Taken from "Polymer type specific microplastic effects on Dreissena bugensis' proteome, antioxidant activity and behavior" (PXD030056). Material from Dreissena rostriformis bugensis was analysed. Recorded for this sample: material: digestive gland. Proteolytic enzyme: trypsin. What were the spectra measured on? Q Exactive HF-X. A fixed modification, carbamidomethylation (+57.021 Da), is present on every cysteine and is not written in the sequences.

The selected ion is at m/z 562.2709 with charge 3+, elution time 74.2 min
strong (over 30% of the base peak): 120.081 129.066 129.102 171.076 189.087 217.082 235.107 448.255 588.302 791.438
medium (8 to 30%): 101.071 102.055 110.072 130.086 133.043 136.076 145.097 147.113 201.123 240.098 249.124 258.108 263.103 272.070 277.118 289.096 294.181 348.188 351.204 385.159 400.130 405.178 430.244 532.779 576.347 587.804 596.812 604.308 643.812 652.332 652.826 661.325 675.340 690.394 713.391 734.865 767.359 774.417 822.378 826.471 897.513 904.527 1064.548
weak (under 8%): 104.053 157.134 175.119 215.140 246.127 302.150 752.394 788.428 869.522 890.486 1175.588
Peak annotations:
147.113	y1 +K
294.181	y2 +F
351.204	y3 +G
448.255	y4 +P
576.347	y5 +K
690.394	y6 +N
791.438	y7 +T
904.527	y8 +L
1064.548	y9 +C
532.779	y9++
596.812	y10++ +Q
661.325	y11++ +E
734.865	y12++ +F
217.082	b2 +TD
129.102	y1-H2O
130.086	y1-NH3
430.244	y4-H2O
774.417	y7-NH3
1175.588	y10-NH3
587.804	y10-H2O++
588.302	y10-NH3++
652.332	y11-H2O++
652.826	y11-NH3++
189.087	a2
215.140	int. LT
235.107	int. DF-CO
240.098	int. EQ-H2O
249.124	int. FE-CO
258.108	int. EQ
263.103	int. DF
277.118	int. FE
289.096	int. QC
302.150	int. PGF
405.178	int. FEQ
101.071	imm(Q)
102.055	imm(E)
120.081	imm(F)
133.043	imm(C(cam))
Possible sequences: {"TDFEQCLTNKPGFK": 0.99}
PTMs: only the fixed ones
Explained intensity: 71%
Backbone bonds with an ion: 12 of 13
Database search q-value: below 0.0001
Protein: aconitate hydratase (DPMN_023080, A0A9D4RAE5)
Protein positions: 178-191
Neutral mass: 1683.791 Da